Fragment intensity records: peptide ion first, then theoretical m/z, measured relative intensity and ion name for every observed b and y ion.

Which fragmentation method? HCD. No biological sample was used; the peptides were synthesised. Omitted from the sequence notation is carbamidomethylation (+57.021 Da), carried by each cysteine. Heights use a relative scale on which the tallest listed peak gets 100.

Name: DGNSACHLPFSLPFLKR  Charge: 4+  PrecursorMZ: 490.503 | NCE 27
(173.056,16) [b2] (175.119,8) [y1] (287.099,9) [b3]
(303.214,4) [y2] (330.713,78) [y5²⁺] (368.890,24) [y9³⁺]
(371.632,5) [b7²⁺] (374.131,3) [b4] (387.255,4) [y6²⁺]
(416.298,11) [y3] (428.174,3) [b8²⁺] (430.771,10) [y7²⁺]
(452.271,2) [y11³⁺] (476.701,5) [b9²⁺] (504.305,18) [y8²⁺]
(505.615,28) [y12³⁺] (529.294,22) [y13³⁺] (550.235,6) [b10²⁺]
(552.832,93) [y9²⁺] (558.305,39) [y14³⁺] (563.366,14) [y4]
(593.751,3) [b11²⁺] (596.319,18) [y15³⁺] (609.374,7) [y10²⁺]
(615.326,24) [y16³⁺] (660.419,100) [y5] (677.903,7) [y11²⁺]
(742.257,12) [b7] (757.919,4) [y12²⁺] (773.503,3) [y6]
(793.437,3) [y13²⁺] (836.953,2) [y14²⁺] (855.341,7) [b8]
(860.535,16) [y7] (1007.604,4) [y8] (1104.656,2) [y9]

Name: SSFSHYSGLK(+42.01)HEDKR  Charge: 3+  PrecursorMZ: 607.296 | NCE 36
(175.071,8) [b2] (175.119,26) [y1] (303.214,100) [y2]
(322.140,3) [b3] (342.675,19) [y5²⁺] (418.241,10) [y3]
(427.728,9) [y6²⁺] (484.270,1) [y7²⁺] (512.780,6) [y8²⁺]
(546.231,7) [b5] (547.283,21) [y4] (556.296,15) [y9²⁺]
(637.828,27) [y10²⁺] (684.342,47) [y5] (706.357,15) [y11²⁺]
(709.294,8) [b6] (749.873,14) [y12²⁺] (759.336,4) [b13²⁺]
(796.326,4) [b7] (823.408,5) [y13²⁺] (853.348,6) [b8]
(854.448,14) [y6] (866.924,1) [y14²⁺] (966.432,8) [b9]
(1024.553,9) [y8] (1111.585,20) [y9] (1136.537,6) [b10]
(1274.649,14) [y10]

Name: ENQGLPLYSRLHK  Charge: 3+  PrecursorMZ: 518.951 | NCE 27
(147.113,4) [y1] (244.093,3) [b2] (372.151,1) [b3]
(402.230,2) [y6²⁺] (458.772,3) [y7²⁺] (507.298,100) [y8²⁺]
(563.840,7) [y9²⁺] (592.351,35) [y10²⁺] (640.389,2) [y5]
(656.380,13) [y11²⁺] (713.402,1) [y12²⁺] (803.452,6) [y6]
(916.536,2) [y7] (1013.589,5) [y8]

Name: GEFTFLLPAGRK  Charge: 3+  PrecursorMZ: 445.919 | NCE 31
(147.113,9) [y1] (187.071,18) [b2] (264.666,26) [y5²⁺]
(321.208,5) [y6²⁺] (334.140,2) [b3] (360.235,3) [y3]
(377.750,3) [y7²⁺] (431.272,9) [y4] (435.187,1) [b4]
(451.285,8) [y8²⁺] (501.808,7) [y9²⁺] (528.325,100) [y5]
(575.343,6) [y10²⁺] (641.409,22) [y6] (695.340,1) [b6]
(754.493,11) [y7] (901.562,6) [y8]